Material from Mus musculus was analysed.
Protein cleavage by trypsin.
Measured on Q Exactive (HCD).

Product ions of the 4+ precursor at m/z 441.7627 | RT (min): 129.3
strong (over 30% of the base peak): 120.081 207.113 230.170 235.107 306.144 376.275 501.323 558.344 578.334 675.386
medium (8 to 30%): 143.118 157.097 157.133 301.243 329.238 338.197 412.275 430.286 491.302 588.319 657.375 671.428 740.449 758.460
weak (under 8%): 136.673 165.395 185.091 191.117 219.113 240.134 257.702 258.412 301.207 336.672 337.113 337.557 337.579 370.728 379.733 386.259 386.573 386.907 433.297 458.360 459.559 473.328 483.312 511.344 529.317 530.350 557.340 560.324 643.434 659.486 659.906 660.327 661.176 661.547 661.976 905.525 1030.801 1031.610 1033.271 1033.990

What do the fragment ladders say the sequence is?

Neutral precursor mass: 1763.022 Da, from m/z 441.7627 at charge 4+.

Take water plus a proton (19.018) as the start and read the y series from the C-terminus:
y1 376.275: +357.257 = K(+229.16)
y2 491.302: +115.027 = D
y3 578.334: +87.032 = S
y4 675.386: +97.052 = P
Going from the last y ion to the whole peptide (MH+): 1088.64 = a gap, not read here

b ions read from the N-terminal end; the starting point is a proton (1.007):
b1 329.238: +328.231 = V with the terminal +229.16
b2 430.286: +101.048 = T
b3 501.323: +71.037 = A
b4 558.344: +57.021 = G
b5 671.428: +113.084 = L/I
b6 758.460: +87.032 = S
b7 905.525: +147.065 = F

Given the precursor mass, the b ion at 905.525 and the y ion at 675.386 break bonds that are 184.13 apart: possibly A + L/I

Reading, N- to C-terminus: [TMT6plex]-VTAGLSF<gap 184.13>PSDK[TMT6plex] (unresolved stretches are given as masses). Mass does not tell L from I, so L stands for either.

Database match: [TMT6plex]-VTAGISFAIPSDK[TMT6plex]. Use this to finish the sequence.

The gap of 184.13 is AI, calculated 184.121.
The peptide's calculated mass is 1763.023 Da.

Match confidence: firm
Assigned peaks:
120.081 → imm. F
157.097 → internal-PS-CO
185.091 → internal-PS
191.117 → internal-FA-CO
207.113 → internal-SF-CO
219.113 → internal-FA
230.170 → tag ion
235.107 → internal-SF
301.243 → a1
306.144 → internal-SFA
329.238 → b1
338.197 → y4++
376.275 → y1
412.275 → b2-H2O
430.286 → b2
473.328 → a3
483.312 → b3-H2O
491.302 → y2
501.323 → b3
530.350 → a4
558.344 → b4
560.324 → y3-H2O
578.334 → y3
643.434 → a5
657.375 → y4-H2O
671.428 → b5
675.386 → y4
740.449 → b6-H2O
758.460 → b6
905.525 → b7